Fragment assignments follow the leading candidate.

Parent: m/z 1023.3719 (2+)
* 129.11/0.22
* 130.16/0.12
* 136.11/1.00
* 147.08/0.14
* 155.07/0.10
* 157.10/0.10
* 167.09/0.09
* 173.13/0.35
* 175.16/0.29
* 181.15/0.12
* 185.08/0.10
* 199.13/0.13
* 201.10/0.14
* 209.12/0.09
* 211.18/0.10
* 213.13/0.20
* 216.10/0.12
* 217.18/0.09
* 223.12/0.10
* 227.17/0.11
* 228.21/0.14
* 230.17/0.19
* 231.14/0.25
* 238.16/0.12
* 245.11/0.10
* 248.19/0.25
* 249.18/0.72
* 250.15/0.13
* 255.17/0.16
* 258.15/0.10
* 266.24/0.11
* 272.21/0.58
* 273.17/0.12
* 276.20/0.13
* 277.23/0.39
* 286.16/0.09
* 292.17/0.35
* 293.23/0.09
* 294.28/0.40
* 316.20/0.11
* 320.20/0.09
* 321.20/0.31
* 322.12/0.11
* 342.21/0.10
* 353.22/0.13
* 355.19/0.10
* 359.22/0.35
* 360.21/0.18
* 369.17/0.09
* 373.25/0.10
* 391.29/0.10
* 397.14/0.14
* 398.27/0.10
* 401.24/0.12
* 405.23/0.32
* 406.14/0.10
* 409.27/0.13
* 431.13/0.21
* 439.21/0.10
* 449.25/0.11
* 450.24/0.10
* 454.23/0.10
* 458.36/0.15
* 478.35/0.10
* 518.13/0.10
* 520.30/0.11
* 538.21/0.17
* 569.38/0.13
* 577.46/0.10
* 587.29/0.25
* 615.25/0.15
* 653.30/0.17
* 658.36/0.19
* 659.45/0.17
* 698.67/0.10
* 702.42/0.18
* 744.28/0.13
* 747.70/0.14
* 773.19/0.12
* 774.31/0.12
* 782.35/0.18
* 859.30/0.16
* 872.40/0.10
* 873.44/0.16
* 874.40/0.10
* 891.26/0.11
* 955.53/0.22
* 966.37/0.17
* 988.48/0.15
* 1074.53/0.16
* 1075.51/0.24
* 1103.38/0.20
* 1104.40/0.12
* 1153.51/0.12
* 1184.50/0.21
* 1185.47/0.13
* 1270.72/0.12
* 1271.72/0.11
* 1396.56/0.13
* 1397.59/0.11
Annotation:
129.11 y1-H2O
136.11 imm Y
147.08 y1
249.18 a2
276.20 y2-H2O
277.23 b2
294.28 y2
405.23 b3
406.14 b3 M+1
409.27 y3
520.30 y4-H2O
538.21 y4
653.30 y5
782.35 y6
966.37 y8-H3PO4
1184.50 y10-H3PO4
1185.47 y10-H3PO4 M+1
1396.56 y12-H3PO4
Leading candidate: IYQFPDCDS[+79.9663]DEDEDFK
Confidence: confident, 99%
Not ruled out: none close
Formula: C85H117N18O37PS; Calculated monoisotopic mass: 2044.7285 Da; Mass error: +0.3 ppm; Bonds covered: 8 of 15; Taxon: Mus musculus

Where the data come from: Species sampled: Mus musculus. The peptides were measured on Orbitrap Fusion Lumos. The fragment scans are low resolution (about ±0.5 m/z).